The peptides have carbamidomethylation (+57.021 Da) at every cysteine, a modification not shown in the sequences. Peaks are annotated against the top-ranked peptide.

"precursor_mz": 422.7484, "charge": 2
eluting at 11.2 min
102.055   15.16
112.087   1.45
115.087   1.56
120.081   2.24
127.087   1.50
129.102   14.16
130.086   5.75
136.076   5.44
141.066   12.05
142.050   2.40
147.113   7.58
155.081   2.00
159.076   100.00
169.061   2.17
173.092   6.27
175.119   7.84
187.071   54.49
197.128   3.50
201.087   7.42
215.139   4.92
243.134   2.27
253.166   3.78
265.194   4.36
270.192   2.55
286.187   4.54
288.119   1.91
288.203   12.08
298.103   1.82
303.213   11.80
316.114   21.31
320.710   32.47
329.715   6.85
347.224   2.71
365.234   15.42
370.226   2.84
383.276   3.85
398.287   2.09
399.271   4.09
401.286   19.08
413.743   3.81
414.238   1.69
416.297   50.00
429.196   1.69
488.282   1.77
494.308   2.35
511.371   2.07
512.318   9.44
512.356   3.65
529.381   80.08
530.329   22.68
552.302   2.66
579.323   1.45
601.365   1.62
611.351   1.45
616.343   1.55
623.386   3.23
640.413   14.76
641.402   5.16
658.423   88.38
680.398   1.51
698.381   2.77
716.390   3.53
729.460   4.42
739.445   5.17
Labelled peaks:
m/z 159.08: a2
m/z 658.42: y5
m/z 529.38: y4
m/z 187.07: b2
m/z 416.30: y3
m/z 320.71: y5-H2O(2+)
m/z 316.11: b3
m/z 365.23: y6(2+)
m/z 102.06: imm(E)
m/z 640.41: y5-H2O
m/z 129.10: y1-H2O
m/z 303.21: y2
m/z 512.32: internal EILR
m/z 147.11: y1
m/z 201.09: internal AE
m/z 329.72: y5(2+)
m/z 173.09: internal AE-CO
m/z 130.09: y1-NH3
m/z 641.40: y5-NH3
m/z 215.14: internal EI-CO
m/z 286.19: y2-NH3
m/z 729.46: y6
m/z 265.19: y4(2+)
m/z 399.27: y3-NH3
m/z 383.28: internal ILR
m/z 413.74: precursor-H2O(2+)
m/z 512.36: y4-NH3
m/z 698.38: b6
m/z 270.19: internal LR
m/z 243.13: internal EI
m/z 169.06: b2-H2O
m/z 398.29: y3-H2O
m/z 511.37: y4-H2O
m/z 288.12: a3
m/z 298.10: b3-H2O
m/z 414.24: precursor-NH3(2+)
m/z 429.20: b4
m/z 112.09: imm(R-NH3)
Peptide candidates: {"DAEILRK": "99%"}
Mods: none | Molecular formula: C36H65N11O12 | Calculated mass: 843.4814 Da | Intensity explained: 82% | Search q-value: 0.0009 | Source protein: Annexin A7 (ANXA7, P20073) | Protein's organism: Homo sapiens | Residues the ladder does not order: none

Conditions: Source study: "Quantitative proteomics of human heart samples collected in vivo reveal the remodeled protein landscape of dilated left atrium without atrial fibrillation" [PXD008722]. Derived from Homo sapiens. The protease used was trypsin. Instrument used: Q Exactive. Fragmentation used: HCD.